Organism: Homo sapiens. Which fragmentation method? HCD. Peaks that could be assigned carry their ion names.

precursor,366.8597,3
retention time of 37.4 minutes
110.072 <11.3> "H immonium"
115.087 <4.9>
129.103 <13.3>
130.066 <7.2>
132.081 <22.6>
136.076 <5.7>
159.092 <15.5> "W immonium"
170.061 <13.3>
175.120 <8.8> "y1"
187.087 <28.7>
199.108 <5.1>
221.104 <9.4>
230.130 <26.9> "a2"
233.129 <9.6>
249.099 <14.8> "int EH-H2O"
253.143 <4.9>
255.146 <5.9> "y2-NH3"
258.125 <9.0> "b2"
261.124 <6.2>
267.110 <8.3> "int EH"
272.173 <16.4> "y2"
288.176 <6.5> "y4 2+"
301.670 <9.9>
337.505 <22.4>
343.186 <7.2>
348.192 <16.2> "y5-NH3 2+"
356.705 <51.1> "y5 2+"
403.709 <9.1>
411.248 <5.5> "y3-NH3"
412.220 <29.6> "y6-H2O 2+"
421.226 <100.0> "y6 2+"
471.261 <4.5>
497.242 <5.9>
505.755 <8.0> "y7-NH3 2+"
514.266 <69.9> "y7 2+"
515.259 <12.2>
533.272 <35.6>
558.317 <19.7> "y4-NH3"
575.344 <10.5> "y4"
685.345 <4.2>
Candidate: AWEHFRPR, probability 0.99
Mods: none
Elemental formula: C51H71N17O11
Theoretical neutral mass: 1097.5519 Da
Intensity explained: 64%
Source protein: Opioid growth factor receptor (OGFR, Q9NZT2)
Organism: Homo sapiens
Residues whose order the peaks leave open: F5-R6